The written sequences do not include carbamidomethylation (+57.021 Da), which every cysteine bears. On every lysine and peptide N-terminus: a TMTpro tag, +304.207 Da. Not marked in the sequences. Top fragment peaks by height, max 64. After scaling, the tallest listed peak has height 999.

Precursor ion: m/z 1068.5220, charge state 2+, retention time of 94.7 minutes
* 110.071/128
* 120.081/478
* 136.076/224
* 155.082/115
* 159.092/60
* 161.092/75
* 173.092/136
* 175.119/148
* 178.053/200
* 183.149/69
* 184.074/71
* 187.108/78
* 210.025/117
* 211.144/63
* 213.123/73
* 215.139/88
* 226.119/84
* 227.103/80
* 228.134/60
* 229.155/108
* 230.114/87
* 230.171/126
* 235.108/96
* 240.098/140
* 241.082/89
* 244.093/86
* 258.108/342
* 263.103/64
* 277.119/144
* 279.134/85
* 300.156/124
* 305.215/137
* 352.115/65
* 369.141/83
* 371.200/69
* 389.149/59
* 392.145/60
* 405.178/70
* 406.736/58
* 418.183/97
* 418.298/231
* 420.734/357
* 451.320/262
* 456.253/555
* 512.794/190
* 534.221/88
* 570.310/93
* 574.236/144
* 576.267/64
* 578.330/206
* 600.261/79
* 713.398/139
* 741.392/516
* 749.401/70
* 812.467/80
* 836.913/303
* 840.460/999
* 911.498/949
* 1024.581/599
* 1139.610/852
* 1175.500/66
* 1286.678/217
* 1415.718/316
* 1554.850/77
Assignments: F immonium (120.081) | Y immonium (136.076) | int AT-H2O (155.082) | y2 (161.092) | int AT (173.092) | int EQ-CO (230.114) | int DF-CO (235.108) | int EQ-H2O (240.098) | int EQ (258.108) | int DF (263.103) | int FE (277.119) | int ALD (300.156) | whole tag (305.215) | int QEM (389.149) | int DFE (392.145) | int FEQ (405.178) | b1 (418.298) | int FEQE (534.221) | b2 (578.330) | a3 (713.398) | b3 (741.392) | a4 (812.467) | b4 (840.460) | b5 (911.498) | b6 (1024.581) | b7 (1139.610) | b8 (1286.678) | b9 (1415.718)
Hits: {"LCYVALDFEQEMATAA": "near certain"}
Modified residues: only the fixed ones | Molecular formula: C88[13C]7H147N19[15N]2O30S2 | Error: +2.6 ppm | Cleavages seen: 10 of 15 | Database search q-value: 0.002 | Observed mass: 2135.029 Da | Cleavage: one end was not made by the enzyme

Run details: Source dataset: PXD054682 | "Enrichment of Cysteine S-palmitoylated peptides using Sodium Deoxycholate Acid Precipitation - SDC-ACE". Species in the dataset: Acyrthosiphon pisum and Mus musculus. Peptides were produced with trypsin as the protease. The experiment used HCD for fragmentation.